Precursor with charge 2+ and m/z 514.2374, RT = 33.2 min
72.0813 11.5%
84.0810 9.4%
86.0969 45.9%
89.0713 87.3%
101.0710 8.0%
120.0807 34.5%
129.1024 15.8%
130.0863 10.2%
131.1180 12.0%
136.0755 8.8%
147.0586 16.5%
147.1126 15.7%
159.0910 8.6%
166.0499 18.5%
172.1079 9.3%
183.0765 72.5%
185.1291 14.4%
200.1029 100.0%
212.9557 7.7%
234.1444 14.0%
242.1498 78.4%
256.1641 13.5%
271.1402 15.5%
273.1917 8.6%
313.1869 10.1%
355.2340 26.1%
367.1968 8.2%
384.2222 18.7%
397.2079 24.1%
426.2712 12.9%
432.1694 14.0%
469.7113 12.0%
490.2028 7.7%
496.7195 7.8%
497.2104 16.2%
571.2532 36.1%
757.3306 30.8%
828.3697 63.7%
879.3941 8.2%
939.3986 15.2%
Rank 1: AQAWC[Propionamide]YSK
Probability correct: 99%
Modifications: propionamide on C5
Formula: C46H66N12O13S
Calculated mass: 1026.4593 Da
Mass error: +0.9 ppm
Backbone bonds with an ion: 6 of 7
From protein: Ras-related protein Rab-7a (RAB7A, Q3T0F5)
Residues: 139-146
Precursor neutral mass: 1026.460 Da
Annotation: 84.0810 (immonium K-NH3), 101.0710 (immonium Q), 129.1024 (y1-H2O), 130.0863 (y1-NH3), 136.0755 (immonium Y), 147.1126 (y1), 159.0910 (immonium W), 172.1079 (a2), 183.0765 (b2-NH3), 200.1029 (b2), 234.1444 (y2), 271.1402 (b3), 397.2079 (y3), 432.1694 (int AWC[Propionamide]), 469.7113 (y7-H2O++), 571.2532 (y4), 757.3306 (y5), 828.3697 (y6), 939.3986 (y7-NH3)

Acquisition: Sample from Bos taurus. Conditions of this sample: strain: German Holstein; material: kidney cortex and medulla; medium: total mixed ration, 15% crude protein. The protease here was trypsin. Mass spectrometer used: Q Exactive HF.